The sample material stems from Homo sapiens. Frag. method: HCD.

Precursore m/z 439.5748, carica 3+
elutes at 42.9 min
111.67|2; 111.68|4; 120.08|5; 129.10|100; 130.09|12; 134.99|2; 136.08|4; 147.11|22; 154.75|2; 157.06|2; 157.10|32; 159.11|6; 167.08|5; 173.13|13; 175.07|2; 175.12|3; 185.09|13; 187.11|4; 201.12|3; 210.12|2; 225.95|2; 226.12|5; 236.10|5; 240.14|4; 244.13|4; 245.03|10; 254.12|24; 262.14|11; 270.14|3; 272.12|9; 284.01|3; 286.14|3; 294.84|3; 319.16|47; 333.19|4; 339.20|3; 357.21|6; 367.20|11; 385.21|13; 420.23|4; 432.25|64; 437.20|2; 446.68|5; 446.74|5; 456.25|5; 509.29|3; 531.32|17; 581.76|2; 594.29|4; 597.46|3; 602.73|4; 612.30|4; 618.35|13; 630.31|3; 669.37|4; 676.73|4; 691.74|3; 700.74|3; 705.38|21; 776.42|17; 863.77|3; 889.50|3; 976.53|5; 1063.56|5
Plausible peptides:
* GVPSSLASSVLGDK - firm
Theoretical neutral mass: 1315.6983 Da | Precursor error: +3.2 ppm | Backbone bonds with an ion: 12 of 13 | Protein's organism: Homo sapiens | Measured neutral mass: 1315.703 Da
Peak annotations: [(129.10, "a2"), (130.09, "y1-NH3"), (147.11, "y1"), (157.06, "SS-H2O internal"), (157.10, "b2"), (159.11, "SV-CO internal"), (167.08, "PS-H2O internal"), (173.13, "SL-CO internal"), (175.07, "SS internal"), (185.09, "PS internal"), (187.11, "SV internal"), (201.12, "SL internal"), (244.13, "y2-H2O"), (254.12, "PSS-H2O internal"), (262.14, "y2"), (272.12, "PSS internal"), (286.14, "LGD internal"), (319.16, "y3"), (357.21, "SVLG internal"), (385.21, "PSSL internal"), (432.25, "y4"), (456.25, "PSSLA internal"), (531.32, "y5"), (618.35, "y6"), (705.38, "y7"), (776.42, "y8"), (889.50, "y9"), (976.53, "y10"), (1063.56, "y11")]